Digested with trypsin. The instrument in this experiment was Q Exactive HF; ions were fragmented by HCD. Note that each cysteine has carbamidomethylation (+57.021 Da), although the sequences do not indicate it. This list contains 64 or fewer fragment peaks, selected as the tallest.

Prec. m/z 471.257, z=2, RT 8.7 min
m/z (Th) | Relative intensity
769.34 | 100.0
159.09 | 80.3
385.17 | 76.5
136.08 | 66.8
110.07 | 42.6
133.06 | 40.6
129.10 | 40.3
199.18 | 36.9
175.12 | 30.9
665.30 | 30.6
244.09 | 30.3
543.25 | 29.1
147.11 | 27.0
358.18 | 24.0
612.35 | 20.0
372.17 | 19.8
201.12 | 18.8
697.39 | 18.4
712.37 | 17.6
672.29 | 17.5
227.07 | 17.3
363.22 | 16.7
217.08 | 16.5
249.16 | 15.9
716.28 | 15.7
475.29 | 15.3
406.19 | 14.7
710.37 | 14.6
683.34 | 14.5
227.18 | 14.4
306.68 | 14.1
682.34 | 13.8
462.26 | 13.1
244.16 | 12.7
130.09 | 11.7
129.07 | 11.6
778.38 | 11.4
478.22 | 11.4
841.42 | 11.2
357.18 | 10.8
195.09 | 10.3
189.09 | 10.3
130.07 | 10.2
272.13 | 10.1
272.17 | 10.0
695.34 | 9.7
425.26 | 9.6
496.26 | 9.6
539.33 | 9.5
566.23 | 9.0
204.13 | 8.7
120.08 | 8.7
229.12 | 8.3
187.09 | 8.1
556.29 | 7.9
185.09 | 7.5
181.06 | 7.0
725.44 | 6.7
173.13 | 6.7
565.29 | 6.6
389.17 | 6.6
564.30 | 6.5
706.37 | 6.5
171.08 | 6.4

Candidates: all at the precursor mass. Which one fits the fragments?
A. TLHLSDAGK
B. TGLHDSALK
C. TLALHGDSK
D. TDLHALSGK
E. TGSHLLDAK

Chosen: D (TDLHALSGK). Matched fragment ions of the b and y series: 2 for A, 1 for B, 4 for C, 8 for D and 1 for E.

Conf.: 0.99
Labelled peaks: imm H (110.07); y1-H2O (129.10); y1-NH3 (130.09); y1 (147.11); a2 (189.09); y2 (204.13); b2 (217.08); y6++ (306.68); y7++ (363.22); prec-H2O++ (462.26); y5 (475.29); y6 (612.35); y7 (725.44)
Likely co-fragmented peptide: DQDTWPEHCAR, charge 3, m/z 472.20; its peaks: y1 (175.12); b2 (244.09); y3 (406.19); y4 (543.25); y5 (672.29); y6 (769.34)